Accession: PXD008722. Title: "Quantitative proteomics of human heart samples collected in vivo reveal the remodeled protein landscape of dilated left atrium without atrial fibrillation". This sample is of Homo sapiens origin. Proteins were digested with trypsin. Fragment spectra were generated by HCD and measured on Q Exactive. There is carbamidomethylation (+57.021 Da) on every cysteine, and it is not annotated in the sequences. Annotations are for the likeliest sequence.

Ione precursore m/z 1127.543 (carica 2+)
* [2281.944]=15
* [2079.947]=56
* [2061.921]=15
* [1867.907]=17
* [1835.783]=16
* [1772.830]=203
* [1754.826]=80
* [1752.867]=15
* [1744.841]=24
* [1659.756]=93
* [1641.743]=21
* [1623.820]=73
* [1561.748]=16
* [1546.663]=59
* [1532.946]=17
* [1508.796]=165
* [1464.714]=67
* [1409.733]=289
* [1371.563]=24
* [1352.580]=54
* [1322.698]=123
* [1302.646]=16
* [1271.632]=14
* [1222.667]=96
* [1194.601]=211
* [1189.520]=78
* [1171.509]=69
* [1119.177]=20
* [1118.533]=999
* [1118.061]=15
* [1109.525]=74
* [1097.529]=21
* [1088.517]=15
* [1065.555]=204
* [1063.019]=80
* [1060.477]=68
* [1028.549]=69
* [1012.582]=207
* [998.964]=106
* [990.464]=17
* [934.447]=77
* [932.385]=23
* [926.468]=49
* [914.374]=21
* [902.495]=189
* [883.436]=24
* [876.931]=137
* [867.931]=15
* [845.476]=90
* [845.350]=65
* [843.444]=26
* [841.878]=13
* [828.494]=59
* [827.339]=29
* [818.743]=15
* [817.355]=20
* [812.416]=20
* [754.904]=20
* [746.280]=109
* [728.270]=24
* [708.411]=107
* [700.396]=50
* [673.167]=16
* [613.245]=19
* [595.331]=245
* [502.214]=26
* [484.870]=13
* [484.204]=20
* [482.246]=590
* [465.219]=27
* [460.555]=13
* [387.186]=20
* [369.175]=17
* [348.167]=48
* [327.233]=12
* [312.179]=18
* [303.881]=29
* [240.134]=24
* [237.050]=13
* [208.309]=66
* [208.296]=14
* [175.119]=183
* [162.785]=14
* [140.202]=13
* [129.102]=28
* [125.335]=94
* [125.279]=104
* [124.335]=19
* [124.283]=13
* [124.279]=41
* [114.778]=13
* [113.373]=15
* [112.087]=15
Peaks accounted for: y1 175.12, y2 312.18, y4 482.25, y5 595.33, y6 708.41, y7 845.48, y8 902.50, y9 1065.56, y10 1194.60, y11 1322.70, y12 1409.73, y13 1508.80, y13++ 754.90, y14 1623.82, y14++ 812.42, y15 1752.87, y15++ 876.93, y16 1867.91, y16++ 934.45, y17++ 998.96, y18++ 1063.02, b3 387.19, b4 502.21, b6 746.28, b7 845.35, b8 932.39, b9 1060.48, b10 1189.52, b11 1352.58, b13 1546.66, b14 1659.76, b15 1772.83, b18 2079.95, y4-NH3 465.22, y15-H2O++ 867.93, y17-NH3++ 990.46, b2-H2O 240.13, b3-H2O 369.18, b4-H2O 484.20, b5-H2O 613.25, b6-H2O 728.27, b7-H2O 827.34, b8-H2O 914.37, b10-H2O 1171.51, b14-H2O 1641.74, b15-H2O 1754.83, a7 817.36, a15 1744.84, p-H2O++ 1118.53, Imm-R-NH3 112.09
Proposed peptide: EKEDEDVSKEYGHLLP(+15.99)GHR [75%]
Observed mass: 2253.071 Da